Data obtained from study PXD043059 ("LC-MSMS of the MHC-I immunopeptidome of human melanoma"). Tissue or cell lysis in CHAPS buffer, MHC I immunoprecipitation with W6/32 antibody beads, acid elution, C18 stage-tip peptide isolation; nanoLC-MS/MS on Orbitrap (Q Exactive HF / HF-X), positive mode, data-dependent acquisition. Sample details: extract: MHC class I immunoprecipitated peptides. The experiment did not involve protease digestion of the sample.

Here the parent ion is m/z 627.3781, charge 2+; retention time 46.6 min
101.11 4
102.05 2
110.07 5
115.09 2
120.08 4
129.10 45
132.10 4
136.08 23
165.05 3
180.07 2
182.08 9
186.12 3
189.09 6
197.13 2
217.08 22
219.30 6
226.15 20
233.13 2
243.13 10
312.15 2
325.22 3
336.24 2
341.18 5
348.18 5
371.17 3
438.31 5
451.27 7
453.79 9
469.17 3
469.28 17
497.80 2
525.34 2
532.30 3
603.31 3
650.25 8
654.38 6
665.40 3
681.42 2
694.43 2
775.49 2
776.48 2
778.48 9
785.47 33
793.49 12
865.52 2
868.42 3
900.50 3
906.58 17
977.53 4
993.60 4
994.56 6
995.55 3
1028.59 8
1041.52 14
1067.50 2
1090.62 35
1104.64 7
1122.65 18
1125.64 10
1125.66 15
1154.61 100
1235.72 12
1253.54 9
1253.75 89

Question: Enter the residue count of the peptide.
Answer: 11 residues.

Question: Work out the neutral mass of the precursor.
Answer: 1252.742 Da, calculated as (m/z − 1.00728) × 2.

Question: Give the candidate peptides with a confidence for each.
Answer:
1) KPKDPKVISEL - near certain

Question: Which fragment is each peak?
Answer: 132.10: y1+, 348.18: y3+, 785.47: y7+, 900.50: y8+, 1028.59: y9+, 1125.64: y10+, 226.15: b2+, 469.28: b4+, 694.43: b6+, 793.49: b7+, 906.58: b8+, 453.79: b8++, 993.60: b9+, 1122.65: b10+, 243.13: y2-H2O+, 336.24: b3-H2O+, 451.27: b4-H2O+, 775.49: b7-H2O+, 776.48: b7-NH3+, 1104.64: b10-H2O+, 101.11: a1+, 1253.75: precursor+, 325.22: internal-PKV, 341.18: internal-PKD, 438.31: internal-PKVI, 654.38: internal-PKVISE, 665.40: internal-PKDPKV, 102.05: immonium E

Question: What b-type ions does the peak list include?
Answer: b2, b4, b6, b7, b8, b9 and b10.

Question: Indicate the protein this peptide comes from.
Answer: Protein O-mannosyl-transferase TMTC1 (TMTC1, Q8IUR5), residues 781 to 791.